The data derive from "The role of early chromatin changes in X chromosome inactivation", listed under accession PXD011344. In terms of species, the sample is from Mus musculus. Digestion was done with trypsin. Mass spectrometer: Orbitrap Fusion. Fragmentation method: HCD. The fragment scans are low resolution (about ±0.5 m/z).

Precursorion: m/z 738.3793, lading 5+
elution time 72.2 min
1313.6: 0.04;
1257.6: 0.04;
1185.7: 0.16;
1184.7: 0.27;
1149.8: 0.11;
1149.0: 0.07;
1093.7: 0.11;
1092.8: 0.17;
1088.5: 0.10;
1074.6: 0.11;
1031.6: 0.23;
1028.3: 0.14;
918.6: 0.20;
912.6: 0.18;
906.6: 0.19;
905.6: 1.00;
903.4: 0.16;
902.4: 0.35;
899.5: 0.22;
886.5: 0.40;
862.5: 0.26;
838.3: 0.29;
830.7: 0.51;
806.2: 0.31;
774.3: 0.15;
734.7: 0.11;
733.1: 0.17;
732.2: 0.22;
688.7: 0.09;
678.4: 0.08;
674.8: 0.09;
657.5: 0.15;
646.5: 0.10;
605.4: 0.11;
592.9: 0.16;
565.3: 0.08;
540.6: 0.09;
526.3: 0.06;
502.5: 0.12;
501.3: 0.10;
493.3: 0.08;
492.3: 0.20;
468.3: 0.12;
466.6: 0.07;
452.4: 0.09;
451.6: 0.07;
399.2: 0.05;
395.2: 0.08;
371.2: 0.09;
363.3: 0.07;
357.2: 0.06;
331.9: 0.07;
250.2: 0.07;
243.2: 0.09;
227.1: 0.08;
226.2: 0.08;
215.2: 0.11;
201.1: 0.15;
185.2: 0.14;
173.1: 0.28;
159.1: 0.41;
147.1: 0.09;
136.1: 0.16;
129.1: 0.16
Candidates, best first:
  IAWPPPAELGGSGSALEEGIKVSKPKWPPEDDVCK (near certain)
Mods: none | Mass error: -1.4 ppm | Source protein: LIM domain and actin-binding protein 1 (Lima1, Q9ERG0) | Position in protein: 528-562 | Order not shown by the fragments: I1-A2, P6-E8, G11-S12, G13-S14, E18-K24, P25-K26, P28-V33
Peak labels: y1 at 147.1; y2 at 250.2; y8 at 902.4; y8²⁺ at 451.6; y9 at 1088.5; y11 at 1313.6; y11²⁺ at 657.5; y18²⁺ at 1028.3; y19²⁺ at 1092.8; y20²⁺ at 1149.0; y21²⁺ at 1184.7; y23³⁺ at 838.3; y25³⁺ at 886.5; y26³⁺ at 905.6; y31³⁺ at 1074.6; b2 at 185.2; b3 at 371.2; b4 at 468.3; b5 at 565.3; b8 at 862.5; y1-H2O at 129.1; immonium W at 159.1; y8 M+1 at 903.4